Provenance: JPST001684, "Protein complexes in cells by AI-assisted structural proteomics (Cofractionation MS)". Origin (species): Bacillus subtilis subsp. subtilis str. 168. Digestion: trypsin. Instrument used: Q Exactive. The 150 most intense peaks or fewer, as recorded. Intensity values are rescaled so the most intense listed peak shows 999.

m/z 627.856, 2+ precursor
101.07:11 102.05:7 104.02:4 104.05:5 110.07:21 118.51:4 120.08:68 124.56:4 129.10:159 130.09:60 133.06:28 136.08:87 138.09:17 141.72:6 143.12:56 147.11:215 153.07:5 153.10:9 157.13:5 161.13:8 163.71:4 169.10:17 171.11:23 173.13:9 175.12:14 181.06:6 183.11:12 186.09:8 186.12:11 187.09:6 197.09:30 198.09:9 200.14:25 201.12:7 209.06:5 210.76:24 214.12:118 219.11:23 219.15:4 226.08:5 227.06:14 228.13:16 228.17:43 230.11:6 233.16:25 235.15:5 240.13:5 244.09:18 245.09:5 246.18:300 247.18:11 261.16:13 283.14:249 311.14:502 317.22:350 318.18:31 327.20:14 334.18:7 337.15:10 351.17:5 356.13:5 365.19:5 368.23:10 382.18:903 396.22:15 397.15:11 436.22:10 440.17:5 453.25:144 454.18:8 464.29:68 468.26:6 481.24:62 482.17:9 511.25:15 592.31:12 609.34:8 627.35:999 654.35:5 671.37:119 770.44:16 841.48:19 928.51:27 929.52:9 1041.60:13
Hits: unidentified
Precursor neutral mass: 1253.697 Da